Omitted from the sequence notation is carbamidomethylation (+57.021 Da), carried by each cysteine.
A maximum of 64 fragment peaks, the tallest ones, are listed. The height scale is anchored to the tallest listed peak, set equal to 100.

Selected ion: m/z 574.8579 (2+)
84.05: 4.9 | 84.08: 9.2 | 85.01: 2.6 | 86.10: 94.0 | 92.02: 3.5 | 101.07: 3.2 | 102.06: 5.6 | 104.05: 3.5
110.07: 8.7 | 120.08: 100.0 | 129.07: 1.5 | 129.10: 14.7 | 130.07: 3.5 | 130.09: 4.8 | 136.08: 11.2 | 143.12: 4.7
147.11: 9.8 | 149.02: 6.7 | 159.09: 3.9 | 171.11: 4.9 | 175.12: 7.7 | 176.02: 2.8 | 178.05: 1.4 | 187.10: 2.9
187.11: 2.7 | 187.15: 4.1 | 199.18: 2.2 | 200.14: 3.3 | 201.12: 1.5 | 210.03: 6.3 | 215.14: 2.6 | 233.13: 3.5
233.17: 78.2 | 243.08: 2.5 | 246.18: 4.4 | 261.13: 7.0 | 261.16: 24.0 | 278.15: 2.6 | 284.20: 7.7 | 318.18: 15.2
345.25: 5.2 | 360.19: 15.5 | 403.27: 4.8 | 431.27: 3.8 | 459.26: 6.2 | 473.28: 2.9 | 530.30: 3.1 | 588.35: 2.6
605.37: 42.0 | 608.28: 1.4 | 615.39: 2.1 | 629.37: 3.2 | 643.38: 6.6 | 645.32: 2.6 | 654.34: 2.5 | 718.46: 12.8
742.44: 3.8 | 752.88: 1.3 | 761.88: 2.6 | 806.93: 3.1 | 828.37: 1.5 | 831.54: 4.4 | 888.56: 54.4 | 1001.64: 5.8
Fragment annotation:
ion	m/z
y1+	147.11
y2+	246.18
y3+	345.25
y5+	605.37
y6+	718.46
y7+	831.54
y8+	888.56
y9+	1001.64
b2+	261.16
b3+	318.18
b4+	431.27
y1-H2O+	129.10
y1-NH3+	130.09
a2+	233.17
a4+	403.27
internal LG-CO	143.12
internal LG	171.11
internal PY-CO	233.13
internal PY	261.13
internal LGL	284.20
internal PYV	360.19
internal PYVV	459.26
internal LPYV	473.28
imm. K-NH3	84.08
imm. L/I	86.10
imm. F	120.08
imm. Y	136.08
Proposed peptide: FLGLLPYVVK
Match probability: 99%
Other possibilities: none
Modified residues: none
Formula: C59H93N11O12
Backbone bonds with an ion: 8 of 9
Residues the ladder does not order: P6-Y7

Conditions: The digestion used trypsin. Instrument of acquisition: Q Exactive.